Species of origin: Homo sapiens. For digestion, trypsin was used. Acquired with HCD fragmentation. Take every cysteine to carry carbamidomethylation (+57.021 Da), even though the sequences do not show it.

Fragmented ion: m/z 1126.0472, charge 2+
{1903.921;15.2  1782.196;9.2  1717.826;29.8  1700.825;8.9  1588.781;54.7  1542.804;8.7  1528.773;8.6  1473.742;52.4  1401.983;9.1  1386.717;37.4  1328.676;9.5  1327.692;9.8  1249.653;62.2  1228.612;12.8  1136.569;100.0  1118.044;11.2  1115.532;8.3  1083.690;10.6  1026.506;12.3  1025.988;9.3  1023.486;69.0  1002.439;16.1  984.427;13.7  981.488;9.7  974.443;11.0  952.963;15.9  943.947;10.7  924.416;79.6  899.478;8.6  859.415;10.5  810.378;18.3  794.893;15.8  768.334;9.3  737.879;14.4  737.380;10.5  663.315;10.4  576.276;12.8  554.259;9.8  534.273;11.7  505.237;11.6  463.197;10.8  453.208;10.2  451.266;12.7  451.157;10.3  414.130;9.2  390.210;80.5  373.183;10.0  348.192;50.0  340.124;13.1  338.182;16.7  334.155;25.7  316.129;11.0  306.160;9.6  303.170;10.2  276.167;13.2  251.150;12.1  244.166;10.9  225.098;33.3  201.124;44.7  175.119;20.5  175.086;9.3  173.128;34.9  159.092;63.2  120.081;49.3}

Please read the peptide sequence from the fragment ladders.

The precursor sits at m/z 1126.0472 with charge 2+, so the neutral mass is 2250.080 Da.

Starting from water plus a proton (19.018), the y series reads from the C-terminus:
y1 175.119: +156.101 = R
y2 276.167: +101.048 = T
y3 390.210: +114.043 = N
y4 505.237: +115.027 = D
y5 576.276: +71.039 = A
y7 810.378: +234.102 = a gap consistent with A + Y, or F + S, or H + P
y8 924.416: +114.038 = N
y9 1023.486: +99.070 = V
y10 1136.569: +113.083 = L/I
y11 1249.653: +113.084 = L/I
y12 1386.717: +137.064 = H
y13 1473.742: +87.025 = S
y14 1588.781: +115.039 = a gap consistent with D
y15 1717.826: +129.045 = E
y16 1903.921: +186.095 = W
From the final y ion to the full peptide (MH+): 347.17 = an unread stretch

b-ion ladder, read starting at the N-terminus, from a single proton (1.007):
b2 201.124: +200.117 = a gap consistent with L/I + S, or T + V
b3 348.192: +147.068 = F
b4 534.273: +186.081 = W
b5 663.315: +129.042 = E
b ion 1002.439: +339.124 = an unread stretch
b ion 1115.532: +113.093 = L/I
b ion 1228.612: +113.080 = L/I
b ion 1327.692: +99.080 = V
b ion 1528.773: +201.081 = a gap consistent with N + S

Across the two ladders, b 1528.773 to the complement of y 810.378: 87.06 = S
Across the two ladders, b 1528.773 to the complement of y 576.276: 147.05 = F

Putting the steps together: <200.117>FWE<115.039>SHLLVNSFADNTR. This is not a full sequence. L stands for leucine or isoleucine, which have the same mass.

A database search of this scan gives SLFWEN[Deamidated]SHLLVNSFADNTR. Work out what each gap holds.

Gap 200.117 -> SL (200.116)
Gap 115.039 -> N[Deamidated] (115.027)
Peptide mass: 2250.071 Da (calculated).

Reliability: confident, 99%
Explained peaks:
* 120.081 = imm. F
* 159.092 = imm. W
* 173.128 = a(2)
* 175.119 = y(1)
* 201.124 = b(2)
* 225.098 = int SH
* 251.150 = int HL
* 276.167 = y(2)
* 306.160 = int FW-CO
* 316.129 = int WE
* 334.155 = int FW
* 338.182 = int SHL
* 340.124 = int N[Deamidated]SH
* 348.192 = b(3)
* 373.183 = y(3)-NH3
* 390.210 = y(3)
* 451.266 = int SHLL
* 453.208 = int N[Deamidated]SHL
* 463.197 = int FWE
* 505.237 = y(4)
* 534.273 = b(4)
* 576.276 = y(5)
* 663.315 = b(5)
* 737.380 = y(13)^2
* 737.879 = y(13)^2 M+1
* 794.893 = y(14)^2
* 810.378 = y(7)
* 859.415 = y(15)^2
* 924.416 = y(8)
* 943.947 = y(16)-NH3^2
* 974.443 = a(8)
* 984.427 = b(8)-H2O
* 1002.439 = b(8)
* 1023.486 = y(9)
* 1025.988 = y(17)^2
* 1115.532 = b(9)
* 1136.569 = y(10)
* 1228.612 = b(10)
* 1249.653 = y(11)
* 1327.692 = b(11)
* 1386.717 = y(12)
* 1473.742 = y(13)
* 1528.773 = b(13)
* 1588.781 = y(14)
* 1717.826 = y(15)
* 1903.921 = y(16)